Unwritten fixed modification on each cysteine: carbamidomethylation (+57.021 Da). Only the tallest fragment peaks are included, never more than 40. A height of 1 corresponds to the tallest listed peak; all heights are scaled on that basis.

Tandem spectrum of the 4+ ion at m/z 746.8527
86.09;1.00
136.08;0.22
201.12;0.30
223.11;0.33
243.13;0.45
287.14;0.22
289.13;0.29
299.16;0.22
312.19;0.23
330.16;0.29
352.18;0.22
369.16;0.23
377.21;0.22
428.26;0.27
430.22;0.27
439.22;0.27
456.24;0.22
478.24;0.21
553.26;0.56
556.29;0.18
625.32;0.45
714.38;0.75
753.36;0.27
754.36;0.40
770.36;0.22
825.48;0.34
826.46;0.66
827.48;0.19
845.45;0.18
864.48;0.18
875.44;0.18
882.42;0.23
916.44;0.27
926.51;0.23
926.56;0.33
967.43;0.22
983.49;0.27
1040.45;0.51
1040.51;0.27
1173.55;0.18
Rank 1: QVEVDAQQCMLEILDTAGTEQFTAMR
ID confidence: uncertain
Also possible: none
Peak annotations: {"immonium L/I": 86.09, "b5-18": 553.26, "b9-18": 1040.45, "y5": 625.32, "y2-17": 289.13, "b4-17": 439.22, "y6": 753.36, "y7": 882.42, "b4": 456.24, "b7": 770.36, "y4": 478.24}

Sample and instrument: Sample: Homo sapiens. Recorded for this sample: material: induced pluripotent stem cells; strain: 32R1-P32. Digestion of the proteins employed trypsin. Run on TripleTOF 5600.